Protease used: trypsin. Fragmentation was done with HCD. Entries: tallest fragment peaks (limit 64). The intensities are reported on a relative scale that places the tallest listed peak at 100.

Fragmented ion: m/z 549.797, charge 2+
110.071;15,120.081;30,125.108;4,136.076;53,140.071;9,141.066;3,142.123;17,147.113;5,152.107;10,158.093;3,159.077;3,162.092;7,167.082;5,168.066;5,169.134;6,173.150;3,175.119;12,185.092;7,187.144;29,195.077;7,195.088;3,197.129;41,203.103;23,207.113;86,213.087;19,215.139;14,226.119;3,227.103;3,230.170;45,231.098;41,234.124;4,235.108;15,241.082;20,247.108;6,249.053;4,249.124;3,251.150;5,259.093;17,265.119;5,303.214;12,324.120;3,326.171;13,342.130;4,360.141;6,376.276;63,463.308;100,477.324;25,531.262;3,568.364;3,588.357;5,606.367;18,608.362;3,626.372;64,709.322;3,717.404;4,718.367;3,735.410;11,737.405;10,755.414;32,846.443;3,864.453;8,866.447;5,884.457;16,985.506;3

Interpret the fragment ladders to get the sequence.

Precursor record: m/z 549.797 | charge 2+ | neutral mass 1097.579 Da.

The y series is read from the C-terminus and starts from water plus a proton (19.018):
y1 376.276: +357.258 = K(+229.16)
y2 463.308: +87.032 = S
y3 626.372: +163.064 = Y
y4 755.414: +129.042 = E
y5 884.457: +129.043 = E
y6 985.506: +101.049 = T
Remainder from the last y ion to MH+: 113.08 = L/I

The peptide assignment is LTEEYSK(tmt), for which the calculated mass is 1097.581 Da. The steps do not tell L from I, so the letters chosen there are not shown by the ladders.

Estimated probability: 99%
Marked peaks: y1 (376.276); y2 (463.308); y3 (626.372); y4 (755.414); y5 (884.457); y6 (985.506); b2 (215.139); y3-H2O (608.362); y4-H2O (737.405); y5-H2O (866.447); b2-H2O (197.129); b3-H2O (326.171); a2 (187.144); internal TE-CO (203.103); internal TE-H2O (213.087); internal TE (231.098); internal EE-H2O (241.082); internal EE (259.093); internal TEE-H2O (342.130); internal TEE (360.141); imm(Y) (136.076); tag ion (230.170)